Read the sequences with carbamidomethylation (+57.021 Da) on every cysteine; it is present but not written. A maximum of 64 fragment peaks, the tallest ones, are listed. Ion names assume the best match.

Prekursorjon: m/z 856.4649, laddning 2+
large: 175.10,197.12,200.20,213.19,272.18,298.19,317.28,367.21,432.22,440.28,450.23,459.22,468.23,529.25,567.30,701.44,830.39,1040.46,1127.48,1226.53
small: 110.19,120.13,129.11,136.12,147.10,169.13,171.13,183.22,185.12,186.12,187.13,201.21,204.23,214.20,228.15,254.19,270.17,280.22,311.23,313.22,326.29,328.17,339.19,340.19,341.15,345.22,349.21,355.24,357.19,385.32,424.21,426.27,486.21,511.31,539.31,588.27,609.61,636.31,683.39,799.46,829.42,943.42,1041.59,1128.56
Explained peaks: 175.10 is y1 +R | 345.22 is y3 +AV | 459.22 is y4 +N | 588.27 is y5 +E | 701.44 is y6 +L | 830.39 is y7 +E | 943.42 is y8 +I | 1040.46 is y9 +P | 1127.48 is y10 +S | 1226.53 is y11 +V | 197.12 is b2 +[+26.0157]-LG | 298.19 is b3 +T | 385.32 is b4 +S | 486.21 is b5 +T | 328.17 is y3-NH3 | 683.39 is y6-H2O | 280.22 is b3-H2O | 367.21 is b4-H2O | 468.23 is b5-H2O | 567.30 is b6-H2O | 169.13 is a2 | 270.17 is a3 | 357.19 is a4 | 1041.59 is y9 isotope | 1128.56 is y10 isotope
Peptide: [+26.0157]-LGTSTVSPIELENAVR
Probability: 0.85
Modified residues: an acetaldehyde adduct on the N-terminus | Monoisotopic mass: 1710.9152 Da | Matched intensity: 52% | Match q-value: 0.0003 | Neutral mass: 1710.915 Da | Residues the ladder does not order: L1-G2, A14-V15

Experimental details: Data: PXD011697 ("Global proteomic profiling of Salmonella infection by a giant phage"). Source species: Salmonella phage SPN3US. Recorded for this sample: material: cells; medium: M9CA medium with glucose. Peptides were produced with trypsin as the protease. The mass spectrometer used for acquisition was Orbitrap Fusion Lumos. The fragment scans are low resolution (about ±0.5 m/z).